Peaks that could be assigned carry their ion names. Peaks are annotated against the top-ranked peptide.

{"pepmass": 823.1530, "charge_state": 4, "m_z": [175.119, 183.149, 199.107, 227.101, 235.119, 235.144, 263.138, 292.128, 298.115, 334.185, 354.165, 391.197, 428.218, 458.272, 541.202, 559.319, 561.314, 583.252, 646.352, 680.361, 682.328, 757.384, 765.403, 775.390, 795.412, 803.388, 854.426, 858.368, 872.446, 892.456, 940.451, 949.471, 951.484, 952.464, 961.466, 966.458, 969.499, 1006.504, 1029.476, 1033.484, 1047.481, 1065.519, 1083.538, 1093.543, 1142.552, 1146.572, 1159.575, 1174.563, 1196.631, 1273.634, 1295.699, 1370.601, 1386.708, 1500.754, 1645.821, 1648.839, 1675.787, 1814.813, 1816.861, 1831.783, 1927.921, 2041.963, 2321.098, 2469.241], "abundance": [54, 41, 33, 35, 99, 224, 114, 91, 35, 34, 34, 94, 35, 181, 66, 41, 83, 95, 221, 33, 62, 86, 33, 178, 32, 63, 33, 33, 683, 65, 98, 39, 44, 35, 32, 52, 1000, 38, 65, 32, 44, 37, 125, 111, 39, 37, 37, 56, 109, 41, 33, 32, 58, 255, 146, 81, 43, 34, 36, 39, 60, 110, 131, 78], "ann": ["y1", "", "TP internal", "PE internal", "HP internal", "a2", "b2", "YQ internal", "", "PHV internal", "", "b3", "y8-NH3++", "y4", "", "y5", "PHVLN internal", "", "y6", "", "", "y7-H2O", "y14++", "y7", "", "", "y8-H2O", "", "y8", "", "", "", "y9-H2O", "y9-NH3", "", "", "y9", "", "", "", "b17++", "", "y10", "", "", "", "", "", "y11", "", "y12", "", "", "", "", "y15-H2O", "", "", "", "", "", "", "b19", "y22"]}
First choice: VYQWEDPDSKLFDHPHVLNPPESTPVSR (confidence 0.99)
Modified residues: none | Elemental formula: C149H217N39O46 | Monoisotopic mass: 3288.5840 Da | Intensity explained: 66% | Cleavages seen: 14 of 27 | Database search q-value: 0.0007 | Precursor neutral mass: 3288.583 Da | Residues whose order the peaks leave open: V1-Y2, W4-D6, P7-H14, P15-H16, P25-S27

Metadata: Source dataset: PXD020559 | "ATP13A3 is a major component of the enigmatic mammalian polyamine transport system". Species of origin: Cricetulus griseus. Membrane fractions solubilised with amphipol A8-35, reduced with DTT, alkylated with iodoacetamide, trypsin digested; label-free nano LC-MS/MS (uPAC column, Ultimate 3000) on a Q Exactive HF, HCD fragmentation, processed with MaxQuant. Experimental condition: strain: CHO cells; material: cells; extract: membrane fraction. The digest was prepared with trypsin. The instrument in this experiment was Q Exactive HF. Fragment peaks have been charge-reduced to 1+ wherever their charge could be determined.